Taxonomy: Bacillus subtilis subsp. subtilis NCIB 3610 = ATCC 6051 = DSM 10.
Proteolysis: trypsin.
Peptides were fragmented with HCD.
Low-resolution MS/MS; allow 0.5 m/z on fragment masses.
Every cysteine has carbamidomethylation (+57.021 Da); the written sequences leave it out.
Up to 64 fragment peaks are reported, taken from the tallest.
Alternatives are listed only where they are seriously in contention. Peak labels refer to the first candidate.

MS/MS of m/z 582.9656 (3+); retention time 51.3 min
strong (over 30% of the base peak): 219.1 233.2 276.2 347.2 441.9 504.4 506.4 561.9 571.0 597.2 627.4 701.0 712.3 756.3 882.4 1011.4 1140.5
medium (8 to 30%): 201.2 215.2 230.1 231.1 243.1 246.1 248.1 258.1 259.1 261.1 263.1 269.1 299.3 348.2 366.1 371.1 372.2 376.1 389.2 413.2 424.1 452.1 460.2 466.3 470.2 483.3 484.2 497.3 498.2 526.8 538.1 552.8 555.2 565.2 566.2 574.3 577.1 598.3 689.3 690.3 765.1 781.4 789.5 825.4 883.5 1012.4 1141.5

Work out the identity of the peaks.
y2 246.1
y3 347.2
y4 460.2
y5 597.2
y5^2 299.3
y6 712.3
y7 825.4
y7^2 413.2
y7^3 276.2
y8 882.4
y8^2 441.9
y9 1011.4
y9^2 506.4
y10 1140.5
y10^2 571.0
y11^2 627.4
y13^2 765.1
b2 219.1
y12^2 or b12^2 701.0
parent-18^3 577.1
y5 iso1 598.3
y8 iso1 883.5
y9 iso1 1012.4
y10 iso1 1141.5

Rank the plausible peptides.
- AFQFIEEGLDHITAR (0.99)